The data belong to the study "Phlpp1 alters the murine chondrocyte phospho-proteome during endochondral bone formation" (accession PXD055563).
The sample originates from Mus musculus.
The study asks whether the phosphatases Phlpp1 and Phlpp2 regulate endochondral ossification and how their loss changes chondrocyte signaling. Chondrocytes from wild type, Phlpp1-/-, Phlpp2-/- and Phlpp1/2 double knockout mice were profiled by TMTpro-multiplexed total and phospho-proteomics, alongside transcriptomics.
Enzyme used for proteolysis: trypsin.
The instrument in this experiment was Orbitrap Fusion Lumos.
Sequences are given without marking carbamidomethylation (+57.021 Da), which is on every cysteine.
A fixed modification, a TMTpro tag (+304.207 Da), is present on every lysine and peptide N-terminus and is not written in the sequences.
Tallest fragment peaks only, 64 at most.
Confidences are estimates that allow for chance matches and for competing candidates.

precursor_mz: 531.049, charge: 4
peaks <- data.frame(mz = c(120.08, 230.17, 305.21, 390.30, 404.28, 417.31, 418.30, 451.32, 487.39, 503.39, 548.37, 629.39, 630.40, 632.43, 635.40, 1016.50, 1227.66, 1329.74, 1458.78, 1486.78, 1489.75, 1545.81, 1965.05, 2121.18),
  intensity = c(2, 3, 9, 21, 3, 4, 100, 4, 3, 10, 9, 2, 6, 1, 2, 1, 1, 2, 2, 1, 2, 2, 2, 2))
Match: ILTFDQLALESPK and a calcium ion in place of two protons (+37.947 Da), position not fixed by the fragments, low
Assignments:
| m/z | ion |
|---|---|
| 451.32 | y1 |
| 548.37 | y2 |
| 635.40 | y3 |
| 1489.75 | y10 |
| 418.30 | b1 |
| 632.43 | b3 |
| 1486.78 | b10 |
| 390.30 | a1 |
| 503.39 | a2 |
| 1458.78 | a10 |
| 2121.18 | p |
| 120.08 | imm. F |
| 305.21 | whole tag |